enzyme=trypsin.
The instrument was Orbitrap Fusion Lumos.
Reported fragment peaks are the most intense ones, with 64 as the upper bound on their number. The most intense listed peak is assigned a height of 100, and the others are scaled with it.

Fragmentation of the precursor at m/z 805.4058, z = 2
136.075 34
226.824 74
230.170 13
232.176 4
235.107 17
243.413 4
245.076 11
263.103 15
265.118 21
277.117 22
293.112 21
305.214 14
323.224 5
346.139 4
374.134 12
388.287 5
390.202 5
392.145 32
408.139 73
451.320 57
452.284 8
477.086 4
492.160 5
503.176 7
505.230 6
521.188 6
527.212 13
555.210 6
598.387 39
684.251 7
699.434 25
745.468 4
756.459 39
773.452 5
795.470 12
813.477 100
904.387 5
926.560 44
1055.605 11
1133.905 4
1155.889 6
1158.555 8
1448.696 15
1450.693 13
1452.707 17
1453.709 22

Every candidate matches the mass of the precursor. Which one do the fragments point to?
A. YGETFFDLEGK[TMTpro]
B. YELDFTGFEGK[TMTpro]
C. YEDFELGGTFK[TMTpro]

C, namely YEDFELGGTFK[TMTpro]. Matched b and y ions: 1 for A, 2 for B and 11 for C.

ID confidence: 99%
Fragment matches: imm Y 136.075, int DF-CO 235.107, int ED 245.076, int DF 263.103, a2 265.118, int FE 277.117, b2 293.112, cleaved tag 305.214, int EDF-H2O 374.134, int FEL 390.202, int EDF 392.145, b3 408.139, y1 451.320, int DFEL 505.230, int EDFE 521.188, a4 527.212, b4 555.210, y2 598.387, b5 684.251, y3 699.434, y4 756.459, y5-H2O 795.470, y5 813.477, y6 926.560, y7 1055.605